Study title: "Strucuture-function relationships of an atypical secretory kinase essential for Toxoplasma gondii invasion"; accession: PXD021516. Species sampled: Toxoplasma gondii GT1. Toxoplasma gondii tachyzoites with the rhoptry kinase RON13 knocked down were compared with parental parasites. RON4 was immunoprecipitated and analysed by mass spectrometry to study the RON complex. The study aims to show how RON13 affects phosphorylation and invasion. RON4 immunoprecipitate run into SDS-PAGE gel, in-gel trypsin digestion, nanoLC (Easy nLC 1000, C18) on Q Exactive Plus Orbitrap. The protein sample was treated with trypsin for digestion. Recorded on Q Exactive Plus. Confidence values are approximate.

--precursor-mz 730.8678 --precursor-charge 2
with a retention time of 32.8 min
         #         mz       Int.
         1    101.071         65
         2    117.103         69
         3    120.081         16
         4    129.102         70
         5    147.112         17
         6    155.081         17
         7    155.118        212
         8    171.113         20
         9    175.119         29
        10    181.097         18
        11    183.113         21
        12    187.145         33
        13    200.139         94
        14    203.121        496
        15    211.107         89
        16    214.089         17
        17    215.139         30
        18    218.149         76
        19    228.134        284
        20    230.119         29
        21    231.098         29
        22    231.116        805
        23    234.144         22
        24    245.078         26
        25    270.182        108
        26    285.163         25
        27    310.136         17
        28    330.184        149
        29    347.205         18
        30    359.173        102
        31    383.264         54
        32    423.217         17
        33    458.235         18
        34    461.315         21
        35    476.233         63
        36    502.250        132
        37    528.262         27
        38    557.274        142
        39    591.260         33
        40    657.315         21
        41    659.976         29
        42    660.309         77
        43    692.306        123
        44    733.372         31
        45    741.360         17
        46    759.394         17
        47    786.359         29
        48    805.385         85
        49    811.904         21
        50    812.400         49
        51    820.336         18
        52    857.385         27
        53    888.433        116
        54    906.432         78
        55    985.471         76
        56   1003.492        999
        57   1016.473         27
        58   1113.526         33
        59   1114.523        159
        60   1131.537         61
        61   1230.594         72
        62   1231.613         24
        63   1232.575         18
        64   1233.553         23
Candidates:
1. VMVQPTLTDEEAK (high)
Modified residues: none
Chemical formula: C62H105N15O23S
Monoisotopic mass: 1459.7228 Da
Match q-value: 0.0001
Precursor neutral mass: 1459.721 Da
Order not shown by the fragments: V1-M2
Assigned peaks:
* 1003.492 = y(9)
* 231.116 = b(2)
* 203.121 = a(2)
* 228.134 = int VQ
* 1114.523 = b(10)
* 330.184 = b(3)
* 557.274 = y(10)-H2O(2+)
* 502.250 = y(9)(2+)
* 692.306 = y(6)
* 888.433 = y(8)-H2O
* 359.173 = int MVQ
* 200.139 = y(2)-H2O
* 805.385 = y(7)
* 906.432 = y(8)
* 218.149 = y(2)
* 985.471 = y(9)-H2O
* 129.102 = y(1)-H2O
* 101.071 = imm(Q)
* 476.233 = y(4)
* 1131.537 = y(10)
* 591.260 = y(5)
* 1113.526 = y(10)-H2O
* 187.145 = int TL-CO
* 215.139 = int TL
* 528.262 = int PTLTD
* 245.078 = int DE
* 458.235 = b(4)
* 147.112 = y(1)